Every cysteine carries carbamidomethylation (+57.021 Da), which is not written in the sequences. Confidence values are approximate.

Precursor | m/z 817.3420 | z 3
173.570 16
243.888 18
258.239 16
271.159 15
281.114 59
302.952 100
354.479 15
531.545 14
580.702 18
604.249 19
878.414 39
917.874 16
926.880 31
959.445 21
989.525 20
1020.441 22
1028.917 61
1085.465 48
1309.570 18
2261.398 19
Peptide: KDEKKEESEESDDDMGFGLFD [low, 60%] or other [low, 40%]
Neutral mass: 2449.004 Da
Labelled peaks:
173.570 16 [unknown]
243.888 18 [unknown]
258.239 16 [unknown]
271.159 15 [unknown]
281.114 59 [y2]
302.952 100 [unknown]
354.479 15 [unknown]
531.545 14 [unknown]
580.702 18 [unknown]
604.249 19 [unknown]
878.414 39 [unknown]
917.874 16 [b16-H2O^2]
926.880 31 [b16^2]
959.445 21 [unknown]
989.525 20 [unknown]
1020.441 22 [unknown]
1028.917 61 [b18^2]
1085.465 48 [b19^2]
1309.570 18 [unknown]
2261.398 19 [unknown]

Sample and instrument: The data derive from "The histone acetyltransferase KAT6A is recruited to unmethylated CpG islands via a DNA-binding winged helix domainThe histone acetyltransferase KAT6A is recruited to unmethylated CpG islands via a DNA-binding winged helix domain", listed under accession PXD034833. The origin of the sample is Homo sapiens. Sample details: strain: HEK293; material: cells; extract: FLAG immunoprecipitation. Proteins were cut into peptides with trypsin. Spectra were recorded on Q Exactive HF using HCD fragmentation.